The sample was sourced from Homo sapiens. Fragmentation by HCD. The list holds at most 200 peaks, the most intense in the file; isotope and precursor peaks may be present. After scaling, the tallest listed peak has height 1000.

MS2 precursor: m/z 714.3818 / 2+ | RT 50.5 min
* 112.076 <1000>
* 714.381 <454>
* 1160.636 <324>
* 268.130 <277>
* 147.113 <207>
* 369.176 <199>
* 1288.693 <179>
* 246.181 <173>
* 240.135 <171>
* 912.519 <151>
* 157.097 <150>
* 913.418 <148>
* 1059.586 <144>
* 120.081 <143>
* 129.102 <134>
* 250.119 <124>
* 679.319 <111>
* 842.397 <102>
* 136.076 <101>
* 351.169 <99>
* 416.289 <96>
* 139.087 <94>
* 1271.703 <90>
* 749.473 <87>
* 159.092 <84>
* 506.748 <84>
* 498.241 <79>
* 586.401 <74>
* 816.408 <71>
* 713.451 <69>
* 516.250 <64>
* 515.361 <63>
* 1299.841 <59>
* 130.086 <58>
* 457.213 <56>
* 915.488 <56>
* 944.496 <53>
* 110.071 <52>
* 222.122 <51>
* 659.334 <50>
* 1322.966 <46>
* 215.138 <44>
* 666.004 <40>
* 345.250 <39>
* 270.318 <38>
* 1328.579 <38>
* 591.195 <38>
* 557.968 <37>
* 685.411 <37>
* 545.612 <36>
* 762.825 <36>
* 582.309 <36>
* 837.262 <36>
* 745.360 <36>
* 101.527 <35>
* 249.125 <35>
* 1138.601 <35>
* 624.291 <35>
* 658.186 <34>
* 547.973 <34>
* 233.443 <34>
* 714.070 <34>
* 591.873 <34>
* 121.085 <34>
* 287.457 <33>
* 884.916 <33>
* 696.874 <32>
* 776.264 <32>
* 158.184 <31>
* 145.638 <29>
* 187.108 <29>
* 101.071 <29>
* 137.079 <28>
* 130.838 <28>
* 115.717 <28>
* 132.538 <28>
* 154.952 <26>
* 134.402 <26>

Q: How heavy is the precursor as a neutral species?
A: 1426.749 Da; that is (m/z − 1.00728) times 2.

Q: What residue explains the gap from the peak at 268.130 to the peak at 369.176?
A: The distance between the peaks is 101.046, which fits the residue mass of threonine (T), 101.048.

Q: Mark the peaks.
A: Imm-Q (101.071); a1 (112.076); Imm-F (120.081); Imm-F iso1 (121.085); y1-H2O (129.102); y1-NH3 (130.086); Imm-Y (136.076); Imm-Y iso1 (137.079); y1 (147.113); a2 (240.135); y2 (246.181); int. TF (249.125); b2-H2O (250.119); b2 (268.130); y3 (345.250); b3-H2O (351.169); b3 (369.176); y4 (416.289); b4-H2O (498.241); y5 (515.361); b4 (516.250); y6 (586.401); b5 (679.319); p++ (714.381); y8 (912.519); b7 (913.418); y9 (1059.586); y10 (1160.636); y11 (1288.693)

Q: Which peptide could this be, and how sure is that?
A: [Acetyl]-PQTFYYAVAVVK (0.99)

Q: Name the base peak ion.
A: The signal at m/z 112.076 corresponds to a1, namely the first residue (P), charge 1+, minus CO.

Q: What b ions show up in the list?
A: b2, b3, b4, b5 and b7.

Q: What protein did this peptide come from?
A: Serotransferrin (TF, P02787), residues 110 to 121.

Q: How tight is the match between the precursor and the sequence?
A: Expected m/z 714.3821; deviation -0.4 ppm.